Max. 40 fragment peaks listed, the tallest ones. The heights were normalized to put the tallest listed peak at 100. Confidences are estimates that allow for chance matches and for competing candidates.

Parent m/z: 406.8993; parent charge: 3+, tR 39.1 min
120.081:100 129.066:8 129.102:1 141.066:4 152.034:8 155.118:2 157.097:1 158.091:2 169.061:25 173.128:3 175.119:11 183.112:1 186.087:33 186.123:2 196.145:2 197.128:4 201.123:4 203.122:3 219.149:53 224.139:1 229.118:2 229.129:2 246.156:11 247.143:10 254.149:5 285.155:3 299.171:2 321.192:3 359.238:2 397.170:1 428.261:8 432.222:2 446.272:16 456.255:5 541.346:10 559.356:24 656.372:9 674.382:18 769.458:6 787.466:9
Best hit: FVGQLDISIAR, probability 0.99
Mods: none | Calculated monoisotopic mass: 1217.6768 Da | Precursor mass error: -0.6 ppm | Explained intensity: 82% | Bonds covered: 8 of 10 | Protein: Collectin-10 (COLEC10, Q9Y6Z7) | Position in protein: 127-137 | Protein's organism: Homo sapiens | Measured neutral mass: 1217.676 Da
Ion assignments: imm F = 120.081; a2 = 219.149; int(GQ) = 186.087; y5 = 559.356; y6 = 674.382; y4 = 446.272; y1 = 175.119; y2 = 246.156; y5-H2O = 541.346; b2 = 247.143; y6-H2O = 656.372; y7 = 787.466; y4-H2O = 428.261; y7-H2O = 769.458; int(IS) = 201.123; int(VGQ) = 285.155; int(IS-CO) = 173.128; y1-NH3 = 158.091; y2-NH3 = 229.129; int(GQL) = 299.171; b4 = 432.222; y3 = 359.238; int(LD) = 229.118; int(VG) = 157.097; int(IS-H2O) = 183.112; int(VG-CO) = 129.102

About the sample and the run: The sample comes from Homo sapiens. Protein digestion was performed with trypsin. Fragmentation used: HCD.